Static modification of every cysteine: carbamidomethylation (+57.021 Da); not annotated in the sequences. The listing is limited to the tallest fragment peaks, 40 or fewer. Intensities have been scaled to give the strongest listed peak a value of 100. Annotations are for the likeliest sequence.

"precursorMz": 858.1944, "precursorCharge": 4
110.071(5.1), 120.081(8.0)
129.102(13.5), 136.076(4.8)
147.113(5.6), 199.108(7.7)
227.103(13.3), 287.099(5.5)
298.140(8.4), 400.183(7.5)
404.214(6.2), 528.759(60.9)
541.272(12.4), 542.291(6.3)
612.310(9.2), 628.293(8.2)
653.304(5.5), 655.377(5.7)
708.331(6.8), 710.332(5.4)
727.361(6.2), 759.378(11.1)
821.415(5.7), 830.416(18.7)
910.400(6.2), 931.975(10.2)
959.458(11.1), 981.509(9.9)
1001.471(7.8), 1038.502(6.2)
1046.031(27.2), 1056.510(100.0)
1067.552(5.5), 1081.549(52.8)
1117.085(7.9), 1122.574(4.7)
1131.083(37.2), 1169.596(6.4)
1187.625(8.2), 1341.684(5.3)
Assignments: y1 +K (147.113), y4 +GAE (404.214), y5 +H (541.272), y6 +A (612.310), y7 +F (759.378), y8 +A (830.416), y9 +E (959.458), y10 +P (1056.510), y10 2+ (528.759), y11 +I (1169.596), b5 (542.291), b6 +I (655.377), b9 +GCE (1001.471), b13 (1341.684), b18 2+ (931.975), b19 2+ +V (981.509), b20 2+ +E (1046.031), b21 2+ +A (1081.549), b22 2+ +V (1131.083), b23 2+ +I (1187.625), y1-H2O (129.102), y10-H2O (1038.502), b22-NH3 2+ (1122.574), int(PE-CO) (199.108), int(PE) (227.103), int(PEA) (298.140), int(NDIG) (400.183), int(PEAFAH) (653.304), Imm-H (110.071), Imm-F (120.081)
Match: KLANDIGCELAGVLVGHDVEAVIPEAFAHGAEK
How sure: high, 99%
Other candidates: none
Elemental formula: C151H241N41O48S
Calculated mass: 3428.7398 Da
Mass error: +2.5 ppm
Explained intensity: 89%
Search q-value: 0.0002

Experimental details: The enzyme used for digestion was trypsin. How were the spectra acquired? On Orbitrap Exploris 480, using HCD.